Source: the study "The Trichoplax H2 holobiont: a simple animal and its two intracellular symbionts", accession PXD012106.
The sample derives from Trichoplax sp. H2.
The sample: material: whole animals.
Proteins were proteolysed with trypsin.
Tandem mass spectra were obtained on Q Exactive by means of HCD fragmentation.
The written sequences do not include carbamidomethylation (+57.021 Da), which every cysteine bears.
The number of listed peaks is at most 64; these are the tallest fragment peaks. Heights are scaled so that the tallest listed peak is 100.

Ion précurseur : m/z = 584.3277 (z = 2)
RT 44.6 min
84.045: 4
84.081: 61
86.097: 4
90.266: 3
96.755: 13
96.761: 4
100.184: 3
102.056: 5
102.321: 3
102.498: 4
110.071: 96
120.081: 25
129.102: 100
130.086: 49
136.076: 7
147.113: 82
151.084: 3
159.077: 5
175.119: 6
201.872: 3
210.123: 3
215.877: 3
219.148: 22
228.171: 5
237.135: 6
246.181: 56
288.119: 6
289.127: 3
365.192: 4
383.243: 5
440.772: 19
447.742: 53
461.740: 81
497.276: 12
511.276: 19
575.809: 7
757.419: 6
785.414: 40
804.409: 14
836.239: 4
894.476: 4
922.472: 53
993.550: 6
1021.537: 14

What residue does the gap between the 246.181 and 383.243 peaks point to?
Delta = 137.062; match: histidine (H) (residue mass 137.059).

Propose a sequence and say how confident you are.
TGELRVEHVK - almost certain

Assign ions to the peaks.
- 129.102: y1-H2O+
- 110.071: H immonium
- 147.113: y1+
- 461.740: b8++
- 84.081: K-NH3 immonium
- 246.181: y2+
- 922.472: b8+
- 130.086: y1-NH3+
- 785.414: b7+
- 440.772: y7++
- 511.276: b9++
- 1021.537: b9+
- 575.809: precursor-NH3++
- 757.419: a7+
- 288.119: b3+
- 993.550: a9+
- 237.135: int(HV)
- 159.077: b2+
- 102.056: E immonium
- 228.171: y2-H2O+
- 383.243: y3+
- 86.097: L/I immonium
- 894.476: a8+
- 84.045: E-H2O immonium

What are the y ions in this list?
y1, y2, y3 and y7.